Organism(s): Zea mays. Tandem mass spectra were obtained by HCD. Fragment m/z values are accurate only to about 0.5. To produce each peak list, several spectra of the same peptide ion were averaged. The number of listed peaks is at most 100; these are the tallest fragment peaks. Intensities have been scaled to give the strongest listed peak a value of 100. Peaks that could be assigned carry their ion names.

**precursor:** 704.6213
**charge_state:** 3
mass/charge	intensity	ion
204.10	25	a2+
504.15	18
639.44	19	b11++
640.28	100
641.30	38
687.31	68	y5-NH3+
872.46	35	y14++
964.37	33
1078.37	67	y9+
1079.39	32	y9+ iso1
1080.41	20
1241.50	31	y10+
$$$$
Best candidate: C[Carbamidomethyl]AHHNNHYDGAMNFMHR
Reliability: 90%
Modifications: carbamidomethylation on C1
Formula: C87H122N32O25S3
Monoisotopic mass: 2110.8421 Da
Explained intensity: 57%
Protein: Catalase isozyme 3 (CAT3, P18123)
Location: 373-389
Species: Zea mays